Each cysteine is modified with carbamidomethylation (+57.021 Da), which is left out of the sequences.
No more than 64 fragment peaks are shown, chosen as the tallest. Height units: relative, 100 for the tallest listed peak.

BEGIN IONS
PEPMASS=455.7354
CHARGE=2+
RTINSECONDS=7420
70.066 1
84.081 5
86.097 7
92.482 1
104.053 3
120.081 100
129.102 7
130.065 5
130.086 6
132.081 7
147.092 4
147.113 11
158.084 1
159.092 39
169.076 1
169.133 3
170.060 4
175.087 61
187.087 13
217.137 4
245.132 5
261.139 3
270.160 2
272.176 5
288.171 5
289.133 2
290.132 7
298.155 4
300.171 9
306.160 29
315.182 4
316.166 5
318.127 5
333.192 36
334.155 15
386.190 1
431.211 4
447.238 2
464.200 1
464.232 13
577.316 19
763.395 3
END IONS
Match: KGFMWNK (0.60)
Neutral mass: 909.456 Da
Peak labels: imm F = 120.08; imm W = 159.09; b3 = 333.19; b4 = 464.23; y1 = 147.11; int MW-CO = 290.13; y1-H2O = 129.10; y1-NH3 = 130.09; imm K-NH3 = 84.08; int MW = 318.13; b3-NH3 = 316.17; b3-H2O = 315.18; imm M = 104.05; y3 = 447.24

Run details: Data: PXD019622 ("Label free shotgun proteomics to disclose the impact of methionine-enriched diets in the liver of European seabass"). Material from Dicentrarchus labrax was analysed. Conditions of this sample: material: liver; time: 85 days of feeding. Protein cleavage by trypsin. Data were collected on Q Exactive.